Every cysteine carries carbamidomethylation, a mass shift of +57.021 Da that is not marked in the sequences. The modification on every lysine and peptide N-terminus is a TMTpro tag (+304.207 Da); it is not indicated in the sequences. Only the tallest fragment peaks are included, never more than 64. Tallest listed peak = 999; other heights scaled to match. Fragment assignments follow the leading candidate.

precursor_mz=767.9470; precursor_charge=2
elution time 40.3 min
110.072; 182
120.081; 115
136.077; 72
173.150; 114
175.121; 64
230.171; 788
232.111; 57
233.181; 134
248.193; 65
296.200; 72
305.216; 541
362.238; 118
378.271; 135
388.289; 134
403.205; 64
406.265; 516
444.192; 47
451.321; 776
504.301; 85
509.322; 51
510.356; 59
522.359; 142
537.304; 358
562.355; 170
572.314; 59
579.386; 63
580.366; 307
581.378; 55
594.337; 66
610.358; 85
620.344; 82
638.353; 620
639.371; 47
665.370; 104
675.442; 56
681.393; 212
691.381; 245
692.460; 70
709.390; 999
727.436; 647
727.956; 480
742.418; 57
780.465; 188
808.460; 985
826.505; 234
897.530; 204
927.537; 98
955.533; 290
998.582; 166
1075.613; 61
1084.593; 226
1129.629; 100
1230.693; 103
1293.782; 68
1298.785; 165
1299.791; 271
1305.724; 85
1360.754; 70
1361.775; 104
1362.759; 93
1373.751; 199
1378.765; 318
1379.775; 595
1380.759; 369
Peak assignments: 709.390 is b4, 808.460 is b5, 451.321 is y1, 727.436 is y3, 638.353 is b3, 305.216 is tag ion, 406.265 is b1, 537.304 is b2, 580.366 is y2, 955.533 is b6, 691.381 is b4-H2O, 826.505 is y4, 681.393 is a4, 897.530 is y5, 780.465 is a5, 562.355 is y2-H2O, 998.582 is y6, 378.271 is a1, 120.081 is immonium F, 1129.629 is y7, 927.537 is a6, 610.358 is a3, 620.344 is b3-H2O, 403.205 is internal MTAV
Peptide: TMTAVFEK
Est. probability: 0.99
Also possible: n/a
Modified residues: only the fixed ones | Theoretical neutral mass: 1533.8722 Da | Bonds covered: 7 of 7 | Species: Mus musculus | Precursor neutral mass: 1533.879 Da

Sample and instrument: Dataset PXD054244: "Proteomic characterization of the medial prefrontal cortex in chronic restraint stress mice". Organism: Mus musculus. Experimental condition: material: medial prefrontal cortex. The enzyme used for digestion was trypsin. For these measurements the instrument was Orbitrap Fusion Lumos.